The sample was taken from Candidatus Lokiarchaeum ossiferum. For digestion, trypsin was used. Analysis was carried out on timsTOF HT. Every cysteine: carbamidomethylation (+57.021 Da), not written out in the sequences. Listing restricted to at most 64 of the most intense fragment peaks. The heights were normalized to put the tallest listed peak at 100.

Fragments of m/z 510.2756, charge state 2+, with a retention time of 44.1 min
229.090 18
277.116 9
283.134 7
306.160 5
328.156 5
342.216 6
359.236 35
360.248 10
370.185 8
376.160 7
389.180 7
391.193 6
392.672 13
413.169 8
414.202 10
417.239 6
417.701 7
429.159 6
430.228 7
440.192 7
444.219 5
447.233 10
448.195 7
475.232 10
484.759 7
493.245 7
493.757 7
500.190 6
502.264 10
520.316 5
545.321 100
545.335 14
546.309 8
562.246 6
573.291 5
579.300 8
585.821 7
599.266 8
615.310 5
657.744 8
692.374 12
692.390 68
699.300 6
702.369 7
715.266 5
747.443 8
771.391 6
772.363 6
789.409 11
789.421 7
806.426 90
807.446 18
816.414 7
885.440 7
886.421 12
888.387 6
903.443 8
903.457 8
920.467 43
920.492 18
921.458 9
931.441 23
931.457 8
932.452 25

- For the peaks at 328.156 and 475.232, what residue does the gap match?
  The separation is 147.076, consistent with phenylalanine (F) at residue mass 147.068.

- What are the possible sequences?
  VNNFWAIR (99%)

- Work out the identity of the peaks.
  [(229.090, "NN internal"), (328.156, "b3"), (342.216, "y3-NH3"), (359.236, "y3"), (376.160, "NNF internal"), (447.233, "a4"), (448.195, "NFW internal"), (475.232, "b4"), (545.321, "y4"), (692.390, "y5"), (789.409, "y6-NH3"), (806.426, "y6"), (903.443, "y7-NH3"), (920.467, "y7")]

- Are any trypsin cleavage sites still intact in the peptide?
  None were missed.

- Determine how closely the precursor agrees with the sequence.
  Computed m/z 510.2747, giving +1.8 ppm error.

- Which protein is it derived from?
  Uncharacterized protein (NEF87_001340, A0ABY6HNH3), residues 28 to 35.